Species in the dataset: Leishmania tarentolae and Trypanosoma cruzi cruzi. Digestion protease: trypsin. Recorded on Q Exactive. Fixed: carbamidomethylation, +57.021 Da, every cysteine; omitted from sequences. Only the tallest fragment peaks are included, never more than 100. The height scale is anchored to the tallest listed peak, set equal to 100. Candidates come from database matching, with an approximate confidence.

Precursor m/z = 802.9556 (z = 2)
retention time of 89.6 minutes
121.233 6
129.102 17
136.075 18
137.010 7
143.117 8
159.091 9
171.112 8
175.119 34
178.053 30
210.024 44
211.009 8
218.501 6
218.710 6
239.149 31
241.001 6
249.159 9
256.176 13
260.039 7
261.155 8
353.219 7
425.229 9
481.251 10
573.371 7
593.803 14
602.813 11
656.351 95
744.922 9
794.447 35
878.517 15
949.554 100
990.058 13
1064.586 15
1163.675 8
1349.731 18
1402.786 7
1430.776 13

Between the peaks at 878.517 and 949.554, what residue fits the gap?
Gap 71.037: alanine (A), residue mass 71.037.

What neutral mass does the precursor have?
(m/z − 1.00728) × 2 = 1603.897 Da.

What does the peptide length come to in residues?
14 residues long.

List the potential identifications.
VRWVDAPHAATILR (confident, 99%)

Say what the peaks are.
  159.091 imm. W
  175.119 y(1)
  239.149 b(2)-NH3
  256.176 b(2)
  425.229 b(3)-NH3
  481.251 b(8)^2+
  573.371 y(5)
  593.803 b(11)-H2O^2+
  602.813 b(11)^2+
  656.351 b(5)
  794.447 prec-NH3^2+
  878.517 y(8)
  949.554 y(9)
  1064.586 y(10)
  1349.731 y(12)
  1402.786 a(13)
  1430.776 b(13)

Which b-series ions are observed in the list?
b2, b5, b8, b11 and b13.

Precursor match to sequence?
The calculated m/z is 802.9546, so the error is +1.2 ppm.

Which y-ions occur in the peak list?
y1, y5, y8, y9, y10 and y12.

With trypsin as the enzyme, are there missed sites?
1, located after R2.